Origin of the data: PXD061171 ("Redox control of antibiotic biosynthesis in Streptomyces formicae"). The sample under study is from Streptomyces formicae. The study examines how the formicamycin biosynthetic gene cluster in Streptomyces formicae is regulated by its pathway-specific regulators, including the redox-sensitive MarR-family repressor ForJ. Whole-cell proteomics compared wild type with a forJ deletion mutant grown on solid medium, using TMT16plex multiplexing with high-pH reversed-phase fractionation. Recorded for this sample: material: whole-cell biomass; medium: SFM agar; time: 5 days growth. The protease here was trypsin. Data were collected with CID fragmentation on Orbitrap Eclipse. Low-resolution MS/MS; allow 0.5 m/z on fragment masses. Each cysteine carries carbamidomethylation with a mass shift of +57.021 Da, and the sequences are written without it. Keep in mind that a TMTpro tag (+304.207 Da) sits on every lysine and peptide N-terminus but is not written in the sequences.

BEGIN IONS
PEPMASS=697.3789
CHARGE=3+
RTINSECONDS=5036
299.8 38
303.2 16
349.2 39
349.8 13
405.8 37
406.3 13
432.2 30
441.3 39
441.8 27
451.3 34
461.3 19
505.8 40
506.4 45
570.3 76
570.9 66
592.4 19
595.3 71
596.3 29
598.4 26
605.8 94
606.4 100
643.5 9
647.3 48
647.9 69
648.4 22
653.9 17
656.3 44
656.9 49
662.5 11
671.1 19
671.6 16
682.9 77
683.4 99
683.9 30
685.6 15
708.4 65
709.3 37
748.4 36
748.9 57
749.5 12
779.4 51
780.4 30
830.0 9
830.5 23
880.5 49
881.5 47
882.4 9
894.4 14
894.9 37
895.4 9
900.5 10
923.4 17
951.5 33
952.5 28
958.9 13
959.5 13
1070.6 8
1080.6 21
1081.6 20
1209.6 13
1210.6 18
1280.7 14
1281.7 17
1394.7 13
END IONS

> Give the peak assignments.
b8^2 or a3	570.3
y5	595.3
y6	708.4
b12^2	748.9
y7	779.4
y8	880.5
b10^2	656.3
b7^2	505.8
b4^2	349.2
b3^2	299.8
b14^2	894.9
b5^2	405.8
y6+i	709.3
y9	951.5
y4	432.2
y7+i	780.4
y5+i	596.3
b3	598.4
y10	1080.6
b2	461.3
b9	1210.6
b15^2	923.4
y3	303.2
y12	1280.7
b16^2	958.9
y11	1209.6
b13^2	830.0

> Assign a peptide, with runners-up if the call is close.
GVHVLAEEATALYEGAR
Confidence in the match: 99%
Alternative assignments: -

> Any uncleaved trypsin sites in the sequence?
Count: 0.

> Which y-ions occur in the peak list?
y3, y4, y5, y6, y7, y8, y9, y10, y11 and y12.

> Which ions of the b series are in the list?
b2, b3, b4, b5, b7, b9, b10, b12, b13, b14, b15 and b16.

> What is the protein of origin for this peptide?
cysteine desulfurase (KY5_1842c, A0A291Q4Z5), residues 63 to 79 (shared; other genes: 1).